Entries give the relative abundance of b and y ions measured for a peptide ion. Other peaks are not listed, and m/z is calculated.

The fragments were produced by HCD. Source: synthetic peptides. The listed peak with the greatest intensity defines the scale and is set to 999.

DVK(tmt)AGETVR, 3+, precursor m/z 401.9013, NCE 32
175.119 [270] (y1)
215.103 [110] (b2)
274.187 [40] (y2)
286.684 [30] (b3++)
322.202 [60] (b4++)
375.235 [230] (y3)
415.234 [10] (b6++)
495.301 [999] (y7++)
504.278 [190] (y4)
561.299 [719] (y5)
572.361 [310] (b3)
632.336 [699] (y6)
643.398 [10] (b4)
700.419 [10] (b5)

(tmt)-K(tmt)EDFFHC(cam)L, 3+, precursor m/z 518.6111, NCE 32
132.102 [20] (y1)
292.133 [300] (y2)
294.218 [10] (b1++)
358.739 [20] (b2++)
416.252 [450] (b3++)
429.191 [50] (y3)
489.787 [350] (b4++)
563.321 [999] (b5++)
631.850 [400] (b6++)
831.498 [30] (b3)
978.566 [30] (b4)
1125.635 [70] (b5)

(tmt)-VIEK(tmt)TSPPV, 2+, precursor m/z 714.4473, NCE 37
215.139 [470] (y2)
312.192 [999] (y3)
329.239 [350] (b1)
399.224 [40] (y4)
442.323 [150] (b2)
464.815 [160] (b4++)
515.339 [310] (b5++)
558.855 [989] (b6++)
571.365 [160] (b3)
607.381 [70] (b7++)
655.908 [20] (b8++)
857.529 [70] (y6)
928.623 [80] (b4)
986.572 [60] (y7)
1029.671 [110] (b5)
1099.656 [130] (y8)
1116.703 [190] (b6)

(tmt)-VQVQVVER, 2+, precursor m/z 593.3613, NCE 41
175.119 [999] (y1)
304.162 [90] (y2)
329.239 [370] (b1)
403.230 [90] (y3)
457.297 [709] (b2)
502.298 [90] (y4)
556.366 [529] (b3)
630.357 [110] (y5)
684.424 [959] (b4)
729.425 [160] (y6)
783.493 [440] (b5)
857.484 [350] (y7)
882.561 [110] (b6)

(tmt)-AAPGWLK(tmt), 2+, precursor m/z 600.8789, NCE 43
301.207 [999] (b1)
372.244 [619] (b2)
376.276 [470] (y1)
415.260 [10] (y5++)
469.297 [20] (b3)
489.360 [200] (y2)
526.319 [80] (b4)
675.439 [70] (y3)
712.398 [70] (b5)
732.461 [80] (y4)
825.482 [30] (b6)
829.513 [310] (y5)
900.550 [70] (y6)

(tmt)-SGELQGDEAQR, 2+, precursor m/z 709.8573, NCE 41
175.119 [460] (y1)
303.178 [40] (y2)
317.202 [110] (b1)
374.215 [280] (y3)
503.257 [999] (y4)
616.350 [230] (b4)
618.284 [30] (y5)
675.306 [80] (y6)
744.409 [170] (b5)
801.430 [60] (b6)
803.364 [50] (y7)
916.448 [470] (y8)
1045.500 [150] (b8)
1102.512 [80] (y10)
1116.537 [60] (b9)

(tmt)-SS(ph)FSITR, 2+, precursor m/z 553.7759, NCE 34
175.119 [999] (y1)
276.167 [230] (y2)
317.202 [180] (b1)
389.251 [160] (y3)
476.283 [170] (y4)
484.201 [60] (b2)
623.351 [420] (y5)
718.301 [110] (b4)

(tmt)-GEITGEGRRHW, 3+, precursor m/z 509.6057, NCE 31
205.097 [333] (y1)
342.156 [250] (y2)
356.194 [999] (y5++)
416.234 [666] (b2)
498.257 [208] (y3)
515.280 [166] (b8++)
529.318 [500] (b3)
556.291 [250] (y9++)
593.331 [999] (b9++)
620.813 [83] (y10++)
630.366 [208] (b4)
654.358 [166] (y4)
661.860 [375] (b10++)
816.430 [749] (b6)
1029.553 [104] (b8)

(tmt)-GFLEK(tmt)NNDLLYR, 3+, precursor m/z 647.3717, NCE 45
175.119 [949] (y1)
287.192 [370] (b1)
338.182 [190] (y2)
434.260 [649] (b2)
451.266 [130] (y3)
517.326 [200] (b5++)
547.344 [390] (b3)
564.350 [989] (y4)
574.347 [190] (b6++)
631.369 [110] (b7++)
632.864 [30] (y8++)
676.387 [370] (b4)
679.377 [110] (y5)
688.882 [999] (b8++)
745.424 [60] (b9++)
793.420 [90] (y6)
907.463 [110] (y7)
1376.757 [20] (b8)

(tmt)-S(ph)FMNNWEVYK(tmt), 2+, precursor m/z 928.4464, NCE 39
376.276 [999] (y1)
397.169 [230] (b1)
539.339 [899] (y2)
544.237 [50] (b2)
638.407 [549] (y3)
675.277 [50] (b3)
767.450 [320] (y4)
789.320 [80] (b4)
953.529 [220] (y5)
1067.572 [120] (y6)
1181.615 [80] (y7)

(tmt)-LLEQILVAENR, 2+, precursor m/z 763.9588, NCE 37
175.119 [509] (y1)
289.162 [989] (y2)
343.254 [999] (b1)
418.204 [80] (y3)
456.338 [460] (b2)
489.242 [230] (y4)
585.381 [559] (b3)
588.310 [180] (y5)
701.394 [290] (y6)
713.440 [979] (b4)
814.478 [210] (y7)
826.524 [869] (b5)
939.608 [639] (b6)
942.537 [390] (y8)
1038.676 [280] (b7)
1071.579 [430] (y9)
1109.713 [140] (b8)
1184.663 [629] (y10)
1238.756 [110] (b9)

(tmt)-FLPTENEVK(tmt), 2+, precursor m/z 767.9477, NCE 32
376.276 [390] (y1)
377.239 [969] (b1)
475.344 [240] (y2)
490.323 [859] (b2)
523.290 [60] (y7++)
579.832 [40] (y8++)
587.375 [20] (b3)
604.387 [80] (y3)
688.423 [40] (b4)
718.430 [190] (y4)
817.466 [90] (b5)
847.472 [80] (y5)
931.509 [60] (b6)
948.520 [80] (y6)
1045.573 [999] (y7)
1060.551 [140] (b7)
1158.657 [200] (y8)
1159.620 [180] (b8)

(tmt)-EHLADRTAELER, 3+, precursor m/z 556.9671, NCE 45
175.119 [999] (y1)
248.639 [150] (b2++)
304.162 [60] (y2)
305.182 [70] (b3++)
340.700 [40] (b4++)
359.213 [579] (b1)
398.214 [60] (b5++)
417.246 [220] (y3)
437.741 [170] (y7++)
476.264 [60] (b6++)
496.272 [939] (b2)
526.788 [50] (b7++)
530.773 [30] (y9++)
546.288 [100] (y4)
562.307 [50] (b8++)
587.315 [40] (y10++)
609.356 [160] (b3)
617.325 [210] (y5)
626.828 [220] (b9++)
655.844 [80] (y11++)
680.393 [70] (b4)
718.373 [260] (y6)
747.891 [40] (b11++)
795.420 [130] (b5)
1252.648 [10] (b9)

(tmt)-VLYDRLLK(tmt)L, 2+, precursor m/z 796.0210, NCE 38
329.239 [859] (b1)
436.318 [999] (y5++)
442.323 [400] (b2)
489.360 [400] (y2)
602.444 [230] (y3)
605.386 [170] (b3)
715.528 [200] (y4)
720.413 [859] (b4)
730.474 [549] (b8++)
871.629 [519] (y5)
876.514 [290] (b5)
1149.719 [270] (y7)
1262.803 [310] (y8)